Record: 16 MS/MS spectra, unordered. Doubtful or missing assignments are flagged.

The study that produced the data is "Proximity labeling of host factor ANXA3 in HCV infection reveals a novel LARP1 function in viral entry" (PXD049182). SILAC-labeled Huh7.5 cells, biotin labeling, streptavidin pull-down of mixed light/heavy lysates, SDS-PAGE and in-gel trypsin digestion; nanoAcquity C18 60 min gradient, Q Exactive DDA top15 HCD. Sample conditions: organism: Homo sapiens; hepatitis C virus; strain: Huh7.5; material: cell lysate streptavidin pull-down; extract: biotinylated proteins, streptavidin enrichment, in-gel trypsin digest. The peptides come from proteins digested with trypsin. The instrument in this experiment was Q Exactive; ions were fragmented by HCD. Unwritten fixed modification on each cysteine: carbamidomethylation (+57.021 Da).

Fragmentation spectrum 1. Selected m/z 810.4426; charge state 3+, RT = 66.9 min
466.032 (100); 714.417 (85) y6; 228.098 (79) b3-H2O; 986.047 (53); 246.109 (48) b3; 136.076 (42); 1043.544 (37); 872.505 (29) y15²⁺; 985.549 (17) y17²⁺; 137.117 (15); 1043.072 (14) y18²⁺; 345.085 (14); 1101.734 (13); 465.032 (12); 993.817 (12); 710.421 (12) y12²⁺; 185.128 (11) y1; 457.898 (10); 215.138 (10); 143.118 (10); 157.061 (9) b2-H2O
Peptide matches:
1. SSAVDPEPQVK(+8.01)LEDVLPLAFTR(+10.01) - 0.90
Formula: C96[13C]12H175N21[15N]6O35 | Theoretical neutral mass: 2428.2969 Da | Order not shown by the fragments: S1-A3, P6-E7, P8-V10, K11-L16, P17-T21

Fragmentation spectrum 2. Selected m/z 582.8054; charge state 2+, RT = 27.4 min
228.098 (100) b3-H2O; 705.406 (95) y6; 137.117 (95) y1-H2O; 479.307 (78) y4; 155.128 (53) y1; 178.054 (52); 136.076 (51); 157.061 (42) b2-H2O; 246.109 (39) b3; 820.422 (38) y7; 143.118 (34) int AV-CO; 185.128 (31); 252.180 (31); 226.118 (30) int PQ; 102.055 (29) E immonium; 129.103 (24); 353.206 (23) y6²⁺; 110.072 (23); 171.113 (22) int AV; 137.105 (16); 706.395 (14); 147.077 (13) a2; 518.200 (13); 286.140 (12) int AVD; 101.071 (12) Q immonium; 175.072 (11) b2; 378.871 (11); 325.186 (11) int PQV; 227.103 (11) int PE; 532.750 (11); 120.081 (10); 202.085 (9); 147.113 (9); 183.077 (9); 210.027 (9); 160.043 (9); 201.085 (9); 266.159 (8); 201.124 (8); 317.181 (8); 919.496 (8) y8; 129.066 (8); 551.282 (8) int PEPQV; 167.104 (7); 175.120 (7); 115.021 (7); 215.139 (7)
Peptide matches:
1. SSAVDPEPQVK(+8.01) - 0.99
Formula: C43[13C]6H81N11[15N]2O19 | Theoretical neutral mass: 1163.5914 Da | Order not shown by the fragments: P6-E7, P8-V10

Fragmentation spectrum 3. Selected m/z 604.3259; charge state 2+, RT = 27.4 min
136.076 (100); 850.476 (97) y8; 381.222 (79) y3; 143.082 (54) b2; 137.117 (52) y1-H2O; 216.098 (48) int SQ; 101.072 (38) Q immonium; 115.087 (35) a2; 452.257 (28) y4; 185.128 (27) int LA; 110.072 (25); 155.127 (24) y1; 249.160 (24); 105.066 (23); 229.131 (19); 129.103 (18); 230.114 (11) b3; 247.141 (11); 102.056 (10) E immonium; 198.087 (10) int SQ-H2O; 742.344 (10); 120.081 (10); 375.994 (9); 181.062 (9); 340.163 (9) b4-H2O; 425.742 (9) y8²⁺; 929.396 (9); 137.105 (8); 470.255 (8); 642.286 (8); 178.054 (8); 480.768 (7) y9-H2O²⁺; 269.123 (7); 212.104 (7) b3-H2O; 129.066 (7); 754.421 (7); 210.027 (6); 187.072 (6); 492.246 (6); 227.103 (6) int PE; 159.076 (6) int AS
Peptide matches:
1. AASQPTSLAPEK(+8.01) - 0.99
Formula: C45[13C]6H86N12[15N]2O19 | Theoretical neutral mass: 1206.6336 Da | Order not shown by the fragments: P5-L8, P10-E11

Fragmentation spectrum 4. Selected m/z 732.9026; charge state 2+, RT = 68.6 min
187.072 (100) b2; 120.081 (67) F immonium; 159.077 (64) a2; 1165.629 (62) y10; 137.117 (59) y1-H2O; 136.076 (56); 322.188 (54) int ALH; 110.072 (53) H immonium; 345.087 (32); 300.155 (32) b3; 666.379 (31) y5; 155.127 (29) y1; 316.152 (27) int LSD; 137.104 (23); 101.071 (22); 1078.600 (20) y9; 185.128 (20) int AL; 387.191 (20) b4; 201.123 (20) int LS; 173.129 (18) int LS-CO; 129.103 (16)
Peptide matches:
1. DALSDLALHFLNK(+8.01) - 0.85
Formula: C60[13C]6H105N15[15N]2O20 | Theoretical neutral mass: 1463.7864 Da | Order not shown by the fragments: D1-A2, D5-L8, H9-N12

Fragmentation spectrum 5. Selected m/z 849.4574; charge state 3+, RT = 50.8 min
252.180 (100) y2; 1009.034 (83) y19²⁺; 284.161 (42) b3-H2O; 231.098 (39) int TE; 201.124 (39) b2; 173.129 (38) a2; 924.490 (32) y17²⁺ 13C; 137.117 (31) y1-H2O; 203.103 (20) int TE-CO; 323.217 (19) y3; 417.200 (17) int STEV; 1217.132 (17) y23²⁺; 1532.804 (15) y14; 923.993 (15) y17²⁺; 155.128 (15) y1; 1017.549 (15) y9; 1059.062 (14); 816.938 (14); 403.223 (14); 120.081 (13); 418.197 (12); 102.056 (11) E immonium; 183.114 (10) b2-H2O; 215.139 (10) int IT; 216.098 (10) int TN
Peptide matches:
1. ISTEVGITNVDLSTVDK(+8.01)DQSIAPK(+8.01) - 0.90
Formula: C96[13C]12H184N24[15N]4O41 | Theoretical neutral mass: 2545.3458 Da | Order not shown by the fragments: T3-V5, G6-I7, T8-V10, D11-V15, D16-I21

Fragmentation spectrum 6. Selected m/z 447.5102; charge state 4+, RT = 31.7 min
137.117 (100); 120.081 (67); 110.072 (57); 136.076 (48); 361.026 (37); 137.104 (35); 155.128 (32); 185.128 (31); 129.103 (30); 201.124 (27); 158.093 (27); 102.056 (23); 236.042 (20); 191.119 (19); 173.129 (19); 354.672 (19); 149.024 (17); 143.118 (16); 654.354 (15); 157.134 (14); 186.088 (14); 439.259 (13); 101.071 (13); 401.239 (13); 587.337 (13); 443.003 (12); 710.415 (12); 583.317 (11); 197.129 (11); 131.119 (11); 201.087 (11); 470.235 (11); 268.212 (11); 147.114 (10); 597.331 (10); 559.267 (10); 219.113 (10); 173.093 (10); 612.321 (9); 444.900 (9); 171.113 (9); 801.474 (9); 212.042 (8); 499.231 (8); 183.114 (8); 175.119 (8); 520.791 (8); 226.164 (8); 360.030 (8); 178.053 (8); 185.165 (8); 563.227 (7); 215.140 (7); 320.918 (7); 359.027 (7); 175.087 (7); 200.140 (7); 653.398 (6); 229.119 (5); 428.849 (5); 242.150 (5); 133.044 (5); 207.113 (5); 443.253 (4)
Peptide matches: no peptide assigned

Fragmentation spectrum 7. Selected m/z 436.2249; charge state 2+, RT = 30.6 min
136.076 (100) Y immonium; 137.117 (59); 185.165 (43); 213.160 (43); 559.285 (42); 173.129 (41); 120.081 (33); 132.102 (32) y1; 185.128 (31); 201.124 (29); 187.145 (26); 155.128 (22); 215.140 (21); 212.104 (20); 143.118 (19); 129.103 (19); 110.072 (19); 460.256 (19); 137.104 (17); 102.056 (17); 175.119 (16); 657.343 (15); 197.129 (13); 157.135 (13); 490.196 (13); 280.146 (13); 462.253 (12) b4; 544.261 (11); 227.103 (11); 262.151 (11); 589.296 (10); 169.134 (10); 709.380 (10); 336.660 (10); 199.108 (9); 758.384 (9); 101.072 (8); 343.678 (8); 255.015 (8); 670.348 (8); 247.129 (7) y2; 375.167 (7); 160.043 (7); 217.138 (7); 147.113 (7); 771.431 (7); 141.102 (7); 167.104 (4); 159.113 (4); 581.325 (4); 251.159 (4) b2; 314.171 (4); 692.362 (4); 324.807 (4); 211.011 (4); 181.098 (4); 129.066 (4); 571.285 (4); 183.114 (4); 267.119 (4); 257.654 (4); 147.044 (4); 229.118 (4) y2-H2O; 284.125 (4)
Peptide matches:
1. K(+8.01)NPNYDL - 0.55

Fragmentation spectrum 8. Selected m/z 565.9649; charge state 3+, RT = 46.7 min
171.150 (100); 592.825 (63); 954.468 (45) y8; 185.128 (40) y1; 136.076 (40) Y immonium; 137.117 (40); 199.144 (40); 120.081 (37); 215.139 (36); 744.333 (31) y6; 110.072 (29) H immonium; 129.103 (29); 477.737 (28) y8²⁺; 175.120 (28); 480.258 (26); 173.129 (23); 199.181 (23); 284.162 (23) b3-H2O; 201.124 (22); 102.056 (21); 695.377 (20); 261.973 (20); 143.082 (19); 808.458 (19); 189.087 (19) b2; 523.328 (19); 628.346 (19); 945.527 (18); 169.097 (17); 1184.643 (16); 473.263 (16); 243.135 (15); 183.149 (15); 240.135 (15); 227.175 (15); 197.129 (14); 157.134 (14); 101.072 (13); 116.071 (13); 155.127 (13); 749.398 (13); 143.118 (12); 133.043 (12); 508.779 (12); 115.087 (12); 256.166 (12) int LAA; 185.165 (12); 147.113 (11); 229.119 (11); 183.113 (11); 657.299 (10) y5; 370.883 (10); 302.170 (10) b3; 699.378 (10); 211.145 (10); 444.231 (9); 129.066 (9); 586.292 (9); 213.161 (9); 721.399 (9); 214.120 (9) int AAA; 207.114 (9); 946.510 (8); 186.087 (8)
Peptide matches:
1. TSILAAANPISGHYDR(+10.01) - 0.75

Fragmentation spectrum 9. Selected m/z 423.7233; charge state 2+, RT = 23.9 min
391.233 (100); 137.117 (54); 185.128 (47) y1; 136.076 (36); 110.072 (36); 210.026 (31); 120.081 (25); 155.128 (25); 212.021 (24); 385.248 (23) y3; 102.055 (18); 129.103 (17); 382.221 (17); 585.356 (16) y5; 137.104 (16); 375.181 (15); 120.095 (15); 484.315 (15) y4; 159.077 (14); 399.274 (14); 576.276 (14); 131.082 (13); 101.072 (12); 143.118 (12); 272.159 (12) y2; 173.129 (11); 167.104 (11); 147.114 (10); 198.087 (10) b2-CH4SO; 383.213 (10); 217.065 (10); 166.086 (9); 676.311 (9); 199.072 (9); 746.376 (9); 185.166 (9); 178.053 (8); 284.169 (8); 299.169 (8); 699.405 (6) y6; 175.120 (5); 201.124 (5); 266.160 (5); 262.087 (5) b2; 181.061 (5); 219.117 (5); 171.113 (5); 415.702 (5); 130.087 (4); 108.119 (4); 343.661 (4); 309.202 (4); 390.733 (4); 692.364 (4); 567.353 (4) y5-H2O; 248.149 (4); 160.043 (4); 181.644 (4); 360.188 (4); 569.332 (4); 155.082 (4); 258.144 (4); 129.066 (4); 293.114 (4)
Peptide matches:
1. M(+15.99)NTVLSR(+10.01) - 0.90
Formula: C27[13C]6H61N7[15N]4O12S | Theoretical neutral mass: 845.4305 Da | Order not shown by the fragments: none

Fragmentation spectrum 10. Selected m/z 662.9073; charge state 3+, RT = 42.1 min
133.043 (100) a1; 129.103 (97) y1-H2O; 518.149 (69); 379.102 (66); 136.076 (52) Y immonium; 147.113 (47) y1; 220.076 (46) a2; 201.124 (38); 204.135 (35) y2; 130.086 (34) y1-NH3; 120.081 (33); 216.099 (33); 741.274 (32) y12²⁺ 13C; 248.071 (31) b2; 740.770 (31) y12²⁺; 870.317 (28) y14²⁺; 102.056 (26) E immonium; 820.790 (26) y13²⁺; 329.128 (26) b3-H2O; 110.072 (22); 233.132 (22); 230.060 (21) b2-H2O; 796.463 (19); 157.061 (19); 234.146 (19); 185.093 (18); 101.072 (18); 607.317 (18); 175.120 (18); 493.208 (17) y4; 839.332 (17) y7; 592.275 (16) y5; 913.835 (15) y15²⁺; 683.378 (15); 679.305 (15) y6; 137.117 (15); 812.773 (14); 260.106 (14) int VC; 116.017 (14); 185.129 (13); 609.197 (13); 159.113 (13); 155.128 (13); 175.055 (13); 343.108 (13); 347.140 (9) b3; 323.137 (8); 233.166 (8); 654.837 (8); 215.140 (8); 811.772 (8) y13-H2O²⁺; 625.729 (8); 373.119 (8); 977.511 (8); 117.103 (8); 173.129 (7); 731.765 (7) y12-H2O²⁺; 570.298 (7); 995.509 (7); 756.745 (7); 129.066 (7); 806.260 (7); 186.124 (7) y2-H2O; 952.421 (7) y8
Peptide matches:
1. CSVCPDYDLCSVCEGK plus a calcium ion in place of two protons (+37.947 Da), site not determined - 0.90

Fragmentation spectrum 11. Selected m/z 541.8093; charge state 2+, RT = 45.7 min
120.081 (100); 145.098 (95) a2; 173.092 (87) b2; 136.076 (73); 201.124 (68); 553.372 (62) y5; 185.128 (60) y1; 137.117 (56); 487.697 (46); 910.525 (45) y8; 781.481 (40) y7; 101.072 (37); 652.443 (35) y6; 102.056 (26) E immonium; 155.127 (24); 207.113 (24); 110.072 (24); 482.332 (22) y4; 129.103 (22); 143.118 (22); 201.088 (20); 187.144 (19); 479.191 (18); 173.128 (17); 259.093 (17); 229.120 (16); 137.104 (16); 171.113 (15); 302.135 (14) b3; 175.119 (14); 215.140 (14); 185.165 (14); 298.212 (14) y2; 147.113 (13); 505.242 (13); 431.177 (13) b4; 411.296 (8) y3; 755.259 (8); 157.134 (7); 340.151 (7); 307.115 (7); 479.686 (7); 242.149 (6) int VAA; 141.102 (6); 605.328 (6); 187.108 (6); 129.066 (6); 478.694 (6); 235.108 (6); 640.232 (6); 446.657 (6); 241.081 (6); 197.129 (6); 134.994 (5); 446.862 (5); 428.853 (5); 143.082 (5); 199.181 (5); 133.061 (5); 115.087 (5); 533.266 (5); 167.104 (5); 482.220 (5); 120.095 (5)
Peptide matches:
1. TAEEVAALIR(+10.01) - 0.99
Formula: C40[13C]6H81N9[15N]4O16 | Theoretical neutral mass: 1081.6007 Da | Order not shown by the fragments: T1-A2

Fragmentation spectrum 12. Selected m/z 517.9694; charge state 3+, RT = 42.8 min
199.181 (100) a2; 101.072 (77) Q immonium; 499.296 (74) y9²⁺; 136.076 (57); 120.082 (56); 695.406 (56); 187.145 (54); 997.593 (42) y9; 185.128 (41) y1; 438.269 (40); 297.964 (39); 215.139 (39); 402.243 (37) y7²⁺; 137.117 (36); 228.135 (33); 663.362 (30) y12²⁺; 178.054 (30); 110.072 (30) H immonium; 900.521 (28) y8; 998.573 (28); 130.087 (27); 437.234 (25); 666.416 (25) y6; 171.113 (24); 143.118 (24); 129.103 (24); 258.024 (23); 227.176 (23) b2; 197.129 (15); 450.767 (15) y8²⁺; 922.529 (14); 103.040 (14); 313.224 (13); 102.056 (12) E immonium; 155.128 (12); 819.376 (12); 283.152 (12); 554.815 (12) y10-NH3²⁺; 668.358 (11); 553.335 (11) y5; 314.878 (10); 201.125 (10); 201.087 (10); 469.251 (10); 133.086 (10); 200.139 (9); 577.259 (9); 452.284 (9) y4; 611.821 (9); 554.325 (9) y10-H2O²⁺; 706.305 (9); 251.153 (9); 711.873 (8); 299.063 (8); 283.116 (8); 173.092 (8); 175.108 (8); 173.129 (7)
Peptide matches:
1. LIAEQPPHLTPGIR(+10.01) - 0.99
Formula: C64[13C]6H116N16[15N]4O19 | Theoretical neutral mass: 1550.8808 Da | Order not shown by the fragments: A3-Q5, P11-I13

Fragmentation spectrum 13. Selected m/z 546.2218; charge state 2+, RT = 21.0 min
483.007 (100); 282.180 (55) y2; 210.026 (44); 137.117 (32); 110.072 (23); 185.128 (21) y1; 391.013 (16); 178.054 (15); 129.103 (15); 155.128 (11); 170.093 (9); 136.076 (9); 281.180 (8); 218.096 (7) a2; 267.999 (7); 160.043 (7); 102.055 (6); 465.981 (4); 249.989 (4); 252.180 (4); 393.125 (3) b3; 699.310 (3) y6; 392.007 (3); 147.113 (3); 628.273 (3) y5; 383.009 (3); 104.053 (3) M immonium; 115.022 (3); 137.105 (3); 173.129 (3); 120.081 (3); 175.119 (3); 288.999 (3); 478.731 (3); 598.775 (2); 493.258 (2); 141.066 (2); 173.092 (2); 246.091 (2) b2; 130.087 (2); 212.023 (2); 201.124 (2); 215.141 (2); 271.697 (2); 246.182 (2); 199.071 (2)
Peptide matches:
1. NMM(+15.99)AACDPR(+10.01) - 0.98
Formula: C34[13C]6H68N10[15N]4O15S3 | Theoretical neutral mass: 1090.4233 Da | Order not shown by the fragments: N1-M2, A5-D7

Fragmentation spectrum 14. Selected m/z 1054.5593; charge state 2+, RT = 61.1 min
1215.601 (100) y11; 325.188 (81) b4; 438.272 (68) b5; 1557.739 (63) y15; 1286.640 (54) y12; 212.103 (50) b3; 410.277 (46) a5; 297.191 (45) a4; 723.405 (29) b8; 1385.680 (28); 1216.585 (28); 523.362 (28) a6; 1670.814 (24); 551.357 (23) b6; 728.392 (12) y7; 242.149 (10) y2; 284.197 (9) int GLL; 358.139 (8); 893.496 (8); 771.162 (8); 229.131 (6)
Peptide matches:
1. PGGLLLGDVAPNFEANTTVGR(+10.01) - 0.90
Formula: C86[13C]6H148N22[15N]4O30 | Theoretical neutral mass: 2107.0937 Da | Order not shown by the fragments: P1-G3, G7-D8, P11-E14, A15-V19, G20-R21

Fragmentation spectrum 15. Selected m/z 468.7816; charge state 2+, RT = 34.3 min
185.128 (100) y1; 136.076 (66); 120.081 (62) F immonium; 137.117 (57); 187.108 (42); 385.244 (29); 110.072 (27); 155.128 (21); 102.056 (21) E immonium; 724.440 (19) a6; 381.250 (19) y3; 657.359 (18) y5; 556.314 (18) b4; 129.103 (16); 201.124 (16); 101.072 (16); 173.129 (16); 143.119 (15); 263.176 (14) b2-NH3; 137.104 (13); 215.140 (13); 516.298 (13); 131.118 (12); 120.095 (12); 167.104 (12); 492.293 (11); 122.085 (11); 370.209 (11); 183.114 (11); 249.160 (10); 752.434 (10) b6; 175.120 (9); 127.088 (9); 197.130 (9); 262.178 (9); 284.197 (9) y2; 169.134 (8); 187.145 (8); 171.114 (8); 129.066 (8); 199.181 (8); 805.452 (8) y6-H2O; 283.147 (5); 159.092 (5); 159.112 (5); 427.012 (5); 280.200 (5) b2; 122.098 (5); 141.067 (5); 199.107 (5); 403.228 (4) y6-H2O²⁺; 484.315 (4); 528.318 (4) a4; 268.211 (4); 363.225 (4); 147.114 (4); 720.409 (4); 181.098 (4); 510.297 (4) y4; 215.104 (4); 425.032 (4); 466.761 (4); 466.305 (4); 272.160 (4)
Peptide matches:
1. LR(+10.01)FEPVR(+10.01) - 0.99
Formula: C30[13C]12H69N5[15N]8O10 | Theoretical neutral mass: 935.5456 Da | Order not shown by the fragments: L1-R2

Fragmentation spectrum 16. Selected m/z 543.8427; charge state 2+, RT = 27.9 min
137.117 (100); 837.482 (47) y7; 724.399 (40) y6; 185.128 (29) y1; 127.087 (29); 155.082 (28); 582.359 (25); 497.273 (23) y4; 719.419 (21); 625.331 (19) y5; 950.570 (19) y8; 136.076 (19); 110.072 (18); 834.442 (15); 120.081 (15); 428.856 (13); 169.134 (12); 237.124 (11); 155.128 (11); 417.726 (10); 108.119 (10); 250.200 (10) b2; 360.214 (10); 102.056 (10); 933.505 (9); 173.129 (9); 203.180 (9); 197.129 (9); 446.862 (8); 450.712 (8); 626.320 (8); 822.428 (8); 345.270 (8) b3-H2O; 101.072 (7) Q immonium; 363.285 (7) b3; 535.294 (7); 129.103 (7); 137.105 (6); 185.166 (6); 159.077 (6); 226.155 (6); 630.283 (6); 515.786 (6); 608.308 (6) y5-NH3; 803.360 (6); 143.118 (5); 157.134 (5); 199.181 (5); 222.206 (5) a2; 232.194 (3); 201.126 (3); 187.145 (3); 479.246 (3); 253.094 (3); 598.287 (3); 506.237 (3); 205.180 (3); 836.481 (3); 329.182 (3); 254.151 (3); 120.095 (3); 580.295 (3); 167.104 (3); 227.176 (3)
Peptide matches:
1. K(+8.01)LIVQPNTR(+10.01) - 0.99
Formula: C35[13C]12H85N9[15N]6O13 | Theoretical neutral mass: 1085.6676 Da | Order not shown by the fragments: P6-T8